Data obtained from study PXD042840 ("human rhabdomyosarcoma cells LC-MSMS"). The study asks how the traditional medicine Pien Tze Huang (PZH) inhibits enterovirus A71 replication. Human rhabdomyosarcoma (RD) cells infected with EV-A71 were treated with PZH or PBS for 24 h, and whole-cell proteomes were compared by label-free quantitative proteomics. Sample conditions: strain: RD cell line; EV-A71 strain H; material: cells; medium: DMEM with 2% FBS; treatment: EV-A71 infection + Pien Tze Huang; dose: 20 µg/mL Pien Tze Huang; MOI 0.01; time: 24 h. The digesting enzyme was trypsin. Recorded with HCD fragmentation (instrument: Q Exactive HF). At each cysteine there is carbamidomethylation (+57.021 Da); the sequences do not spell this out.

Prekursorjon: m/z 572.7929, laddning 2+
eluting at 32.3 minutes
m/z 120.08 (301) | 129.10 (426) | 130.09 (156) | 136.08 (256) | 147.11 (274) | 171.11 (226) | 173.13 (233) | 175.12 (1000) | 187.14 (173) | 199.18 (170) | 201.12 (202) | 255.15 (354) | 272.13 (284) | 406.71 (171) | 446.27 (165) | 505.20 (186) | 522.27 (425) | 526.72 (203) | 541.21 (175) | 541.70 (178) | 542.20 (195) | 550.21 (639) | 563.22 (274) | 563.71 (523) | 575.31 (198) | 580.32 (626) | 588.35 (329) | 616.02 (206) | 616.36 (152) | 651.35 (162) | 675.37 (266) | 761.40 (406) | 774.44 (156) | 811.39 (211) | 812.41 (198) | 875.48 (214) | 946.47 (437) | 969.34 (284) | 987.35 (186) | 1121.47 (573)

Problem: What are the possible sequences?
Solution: TPGQWETGLR
How sure: 99%

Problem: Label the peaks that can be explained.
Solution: a2 (171.11) | y1 (175.12) | y4 (446.27) | y9^2 (522.27) | y5 (575.31) | y6 (761.40) | y8 (946.47)

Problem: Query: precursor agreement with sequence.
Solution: The expected m/z is 572.7909, making the error +3.5 ppm.